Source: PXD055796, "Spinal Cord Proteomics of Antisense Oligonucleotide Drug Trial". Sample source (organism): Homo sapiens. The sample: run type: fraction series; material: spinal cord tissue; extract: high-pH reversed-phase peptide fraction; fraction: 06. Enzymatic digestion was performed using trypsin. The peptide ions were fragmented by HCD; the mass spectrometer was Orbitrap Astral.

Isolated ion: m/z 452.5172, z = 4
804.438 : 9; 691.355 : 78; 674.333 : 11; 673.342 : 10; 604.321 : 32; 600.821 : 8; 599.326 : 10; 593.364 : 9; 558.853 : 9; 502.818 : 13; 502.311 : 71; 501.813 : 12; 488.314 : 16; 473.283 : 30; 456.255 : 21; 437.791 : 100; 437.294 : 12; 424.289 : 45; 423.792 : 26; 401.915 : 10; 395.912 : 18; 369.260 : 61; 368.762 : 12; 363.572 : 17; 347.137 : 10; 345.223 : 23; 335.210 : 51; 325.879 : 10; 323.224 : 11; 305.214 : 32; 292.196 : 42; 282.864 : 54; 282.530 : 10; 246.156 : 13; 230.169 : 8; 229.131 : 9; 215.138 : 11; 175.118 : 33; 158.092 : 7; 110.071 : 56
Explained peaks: immonium H 110.07 | y1-17 158.09 | y1 175.12 | y2-17 229.13 | y2 246.16 | b2(3+) 292.20 | intact tag 305.21 | b3(3+) 335.21 | y3 345.22 | int(SMQ) 347.14 | b1(2+) 369.26 | b5(3+) 401.92 | b2(2+) 437.79 | y4-17 456.26 | y4 473.28 | b3(2+) 502.31 | b4(2+) 558.85 | b5-18(2+) 593.36 | y5 604.32 | y6-18 673.34 | y6-17 674.33 | y6 691.36 | y7 804.44
Best candidate: [TMTpro]-K[TMTpro]HEISMQVAR, 99%
Precursor mass error: -1.9 ppm; Bond coverage: 9 of 9; Protein match: 1-acyl-sn-glycerol-3-phosphate acyltransferase delta (AGPAT4, Q9NRZ5); Location: 184-193; Precursor neutral mass: 1806.040 Da